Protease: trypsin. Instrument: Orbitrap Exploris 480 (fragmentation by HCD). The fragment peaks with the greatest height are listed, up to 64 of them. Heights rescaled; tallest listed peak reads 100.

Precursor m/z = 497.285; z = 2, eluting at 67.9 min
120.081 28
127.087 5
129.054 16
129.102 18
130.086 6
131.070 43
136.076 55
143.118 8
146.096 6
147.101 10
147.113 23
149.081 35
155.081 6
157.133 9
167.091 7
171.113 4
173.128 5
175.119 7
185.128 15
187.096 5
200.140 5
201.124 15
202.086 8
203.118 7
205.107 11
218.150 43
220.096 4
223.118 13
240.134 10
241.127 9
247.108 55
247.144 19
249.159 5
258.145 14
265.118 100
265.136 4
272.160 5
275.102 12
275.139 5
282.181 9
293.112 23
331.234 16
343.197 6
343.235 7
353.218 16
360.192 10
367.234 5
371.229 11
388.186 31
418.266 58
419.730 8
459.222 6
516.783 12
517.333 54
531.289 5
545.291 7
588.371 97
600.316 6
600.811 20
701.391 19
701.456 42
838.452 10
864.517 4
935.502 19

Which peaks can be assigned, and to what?
- a2, 265.118
- y6, 588.371
- y4, 418.266
- imm(Y), 136.076
- y5, 517.333
- y2, 218.150
- y7, 701.456
- b3-H2O, 388.186
- y1, 147.113
- b2, 293.112
- y1-H2O, 129.102
- y3, 331.234
- y2-NH3, 201.124
- internal LA, 185.128
- internal AVS, 258.145
- b2-H2O, 275.102
- internal LAVS, 371.229
- internal AVS-H2O, 240.134
- internal LA-CO, 157.133
- internal AV-CO, 143.118
- y1-NH3, 130.086
- b4-H2O, 459.222
- y2-H2O, 200.140
- internal SLA, 272.160
- internal AV, 171.113
- y8, 864.517

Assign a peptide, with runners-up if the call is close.
1) EYLAVSLAK (very high)